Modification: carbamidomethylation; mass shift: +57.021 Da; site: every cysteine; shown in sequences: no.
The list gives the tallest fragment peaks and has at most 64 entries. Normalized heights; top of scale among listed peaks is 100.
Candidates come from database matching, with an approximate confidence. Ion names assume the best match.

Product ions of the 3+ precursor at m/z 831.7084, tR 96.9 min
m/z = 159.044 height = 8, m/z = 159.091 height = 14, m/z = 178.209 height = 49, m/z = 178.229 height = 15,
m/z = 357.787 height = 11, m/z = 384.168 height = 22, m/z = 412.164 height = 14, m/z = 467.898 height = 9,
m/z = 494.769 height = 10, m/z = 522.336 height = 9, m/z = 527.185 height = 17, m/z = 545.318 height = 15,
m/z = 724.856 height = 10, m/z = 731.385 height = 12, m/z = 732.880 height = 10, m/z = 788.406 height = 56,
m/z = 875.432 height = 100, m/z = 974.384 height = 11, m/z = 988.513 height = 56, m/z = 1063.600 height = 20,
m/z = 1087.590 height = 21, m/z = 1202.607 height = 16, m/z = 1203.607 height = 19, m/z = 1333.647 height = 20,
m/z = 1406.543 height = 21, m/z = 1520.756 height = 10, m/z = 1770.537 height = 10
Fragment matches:
y3 +K(+114.04)QR: 545.318
y5 +GE: 731.385
y6 +G: 788.406
y7 +S: 875.432
y8 +L: 988.513
y8++: 494.769
y9 +V: 1087.590
y10 +D: 1202.607
y11 +M: 1333.647
b9: 974.384
b12 +WMD: 1406.543
b4-H2O: 412.164
b5-H2O: 527.185
W immonium: 159.091
y10 isotope: 1203.607
Match: EGGWDSVQDWMDVLSGGEK(+114.04)QR [strong, 90%]
Mods: a diglycine remnant of ubiquitin on K19
Molecular formula: C105H157N31O38S
Precursor mass error: +0.3 ppm
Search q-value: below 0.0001
Organism: Homo sapiens

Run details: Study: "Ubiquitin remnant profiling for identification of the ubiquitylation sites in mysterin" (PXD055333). The material is from Homo sapiens. Sample conditions: strain: HEK293T; material: cells; genotype: mysterin RZ finger mutant (H4509A) overexpression; extract: K-ε-GG ubiquitin remnant peptide enrichment. Proteolysis was carried out with trypsin. The fragmentation method was HCD, and the measurements were made on Orbitrap Fusion Lumos.